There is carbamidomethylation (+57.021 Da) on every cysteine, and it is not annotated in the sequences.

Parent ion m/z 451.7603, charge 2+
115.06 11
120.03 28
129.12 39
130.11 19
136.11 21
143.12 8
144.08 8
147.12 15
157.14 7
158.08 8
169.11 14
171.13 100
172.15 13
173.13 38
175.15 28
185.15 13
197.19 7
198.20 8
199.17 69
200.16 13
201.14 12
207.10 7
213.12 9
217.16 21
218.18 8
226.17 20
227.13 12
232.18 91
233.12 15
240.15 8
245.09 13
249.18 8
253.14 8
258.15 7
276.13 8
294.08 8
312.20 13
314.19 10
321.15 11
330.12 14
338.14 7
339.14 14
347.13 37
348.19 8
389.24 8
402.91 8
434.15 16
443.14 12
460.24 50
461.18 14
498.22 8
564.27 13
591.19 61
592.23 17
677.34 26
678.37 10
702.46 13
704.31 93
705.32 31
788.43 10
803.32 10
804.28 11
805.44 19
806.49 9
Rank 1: VVIMLN[+0.9840]GR (prob. 99%)
Mods: deamidation on N6
Molecular formula: C39H71N11O11S
Calculated mass: 901.5055 Da
Intensity explained: 51%
Neutral mass: 901.506 Da
What each peak is:
- y1, 175.15
- y2, 232.18
- y3, 347.13
- y4, 460.24
- y5, 591.19
- y6, 704.31
- y7, 803.32
- b2, 199.17
- b3, 312.20
- y1-H2O, 157.14
- y1-NH3, 158.08
- y3-NH3, 330.12
- b3-H2O, 294.08
- a2, 171.13
- y4 isotope, 461.18
- y5 isotope, 592.23
- y6 isotope, 705.32

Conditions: The sample material stems from Plasmodium berghei anka. Recorded for this sample: strain: ANKA. Expect fragment mass errors of up to 0.5 m/z.